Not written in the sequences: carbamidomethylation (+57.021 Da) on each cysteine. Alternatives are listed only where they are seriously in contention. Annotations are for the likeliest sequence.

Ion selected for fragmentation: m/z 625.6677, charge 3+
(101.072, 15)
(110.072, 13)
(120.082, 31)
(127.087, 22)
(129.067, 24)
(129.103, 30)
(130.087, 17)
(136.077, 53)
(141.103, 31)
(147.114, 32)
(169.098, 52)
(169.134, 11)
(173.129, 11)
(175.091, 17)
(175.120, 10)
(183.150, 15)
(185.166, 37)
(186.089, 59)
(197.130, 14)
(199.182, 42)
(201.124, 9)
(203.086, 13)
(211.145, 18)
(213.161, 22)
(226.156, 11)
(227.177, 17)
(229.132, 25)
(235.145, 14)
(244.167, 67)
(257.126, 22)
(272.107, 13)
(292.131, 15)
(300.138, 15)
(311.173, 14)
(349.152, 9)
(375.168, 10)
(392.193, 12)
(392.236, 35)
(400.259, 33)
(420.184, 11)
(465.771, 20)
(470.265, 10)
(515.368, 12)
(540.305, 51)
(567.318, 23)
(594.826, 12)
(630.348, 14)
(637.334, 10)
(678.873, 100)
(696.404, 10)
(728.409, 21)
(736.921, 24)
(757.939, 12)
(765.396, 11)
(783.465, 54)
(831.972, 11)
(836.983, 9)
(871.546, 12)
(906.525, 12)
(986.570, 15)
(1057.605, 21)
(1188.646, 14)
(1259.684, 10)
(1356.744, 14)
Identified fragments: 101.07 a2 | 129.07 b2 | 129.10 y1-H2O | 130.09 y1-NH3 | 136.08 Imm-Y | 147.11 y1 | 186.09 b3 | 229.13 a4 | 257.13 b4 | 292.13 internal-GAY | 300.14 internal-PAM | 349.15 internal-GGAY | 470.27 internal-ENII | 515.37 y4 | 594.83 y10++ | 630.35 y11++ | 678.87 y12++ | 728.41 y13++ | 871.55 y7 | 986.57 y8 | 1057.61 y9 | 1188.65 y10 | 1259.68 y11 | 1356.74 y12
Best hit: AGGAYVPAMADENIIVRK
Probability: 0.99
Mods: none | Chemical formula: C82H135N23O25S | Precursor error: +4.9 ppm | Explained intensity: 40% | Bonds covered: 12 of 17 | From protein: Methylcrotonoyl-CoA carboxylase beta chain, mitochondrial (MCCC2, Q9HCC0) | Location: 218-235 | Species: Homo sapiens | Stretches of unproven order: A1-G2, E12-I14, I15-R17

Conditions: The sample was taken from Homo sapiens. The sample: method: Q Exactive, LC-MS/MS. The experiment used HCD for fragmentation.